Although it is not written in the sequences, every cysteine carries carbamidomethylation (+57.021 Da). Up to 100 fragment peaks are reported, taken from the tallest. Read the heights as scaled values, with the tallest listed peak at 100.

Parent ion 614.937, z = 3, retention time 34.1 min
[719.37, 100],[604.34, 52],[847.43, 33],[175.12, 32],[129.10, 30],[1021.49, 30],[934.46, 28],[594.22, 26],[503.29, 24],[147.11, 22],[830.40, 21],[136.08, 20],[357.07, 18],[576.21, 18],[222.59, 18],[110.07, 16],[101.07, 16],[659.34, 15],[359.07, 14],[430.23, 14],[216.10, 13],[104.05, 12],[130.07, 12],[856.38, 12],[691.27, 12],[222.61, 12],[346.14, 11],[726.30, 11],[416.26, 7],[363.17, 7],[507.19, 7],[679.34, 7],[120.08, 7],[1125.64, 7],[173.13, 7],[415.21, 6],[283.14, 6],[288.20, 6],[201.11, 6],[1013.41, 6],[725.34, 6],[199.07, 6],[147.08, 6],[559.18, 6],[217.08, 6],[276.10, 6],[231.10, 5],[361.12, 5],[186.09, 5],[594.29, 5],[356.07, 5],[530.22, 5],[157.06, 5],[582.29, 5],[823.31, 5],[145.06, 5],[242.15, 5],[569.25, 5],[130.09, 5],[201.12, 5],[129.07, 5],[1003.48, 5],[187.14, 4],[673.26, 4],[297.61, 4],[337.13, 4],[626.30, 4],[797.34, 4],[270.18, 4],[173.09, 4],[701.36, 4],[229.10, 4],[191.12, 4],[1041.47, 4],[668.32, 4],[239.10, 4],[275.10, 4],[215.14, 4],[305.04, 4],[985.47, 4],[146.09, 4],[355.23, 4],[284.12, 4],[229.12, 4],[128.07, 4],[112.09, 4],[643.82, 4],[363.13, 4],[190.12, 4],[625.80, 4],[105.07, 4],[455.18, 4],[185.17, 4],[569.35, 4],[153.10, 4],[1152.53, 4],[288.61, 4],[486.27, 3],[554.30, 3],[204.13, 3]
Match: SGSM(+15.99)QSPMSSQDTSQLR (confidence 99%)
Elemental formula: C70H119N23O31S2; Share of listed intensity explained: 54%; From protein: von Willebrand factor A domain-containing protein 5A (VWA5A, O00534); Position in protein: 289-305; Neutral mass: 1841.789 Da; Order not shown by the fragments: S1-G2, S3-Q5
What each peak is:
719.37 y6
604.34 y5
847.43 y7
175.12 y1
1021.49 y9
934.46 y8
594.22 b6
503.29 y4
830.40 y7-NH3
576.21 b6-H2O
101.07 imm(Q)
430.23 int TSQL
216.10 int QS
104.05 imm(M)
691.27 b7
416.26 y3
507.19 b5
415.21 y7-H2O++
288.20 y2
201.11 int PM-CO
199.07 int DT-H2O
217.08 int DT
276.10 int M(+15.99)Q
361.12 b4-H2O
530.22 b6-CH4SO
145.06 b2
242.15 int QL
1003.48 y9-H2O
673.26 b7-H2O
701.36 y6-H2O
229.10 int PM
112.09 imm(R-NH3)
363.13 int SM(+15.99)Q
1152.53 y10
486.27 y4-NH3

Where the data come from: Sampled organism(s): Homo sapiens. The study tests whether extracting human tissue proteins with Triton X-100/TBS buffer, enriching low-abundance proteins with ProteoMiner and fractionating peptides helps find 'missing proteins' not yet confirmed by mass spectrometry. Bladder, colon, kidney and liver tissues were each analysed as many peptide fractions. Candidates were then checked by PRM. Experimental condition: material: bladder tissue; method: LC-MS/MS, Q Exactive HF. The protease here was trypsin. Fragment ions were generated by HCD.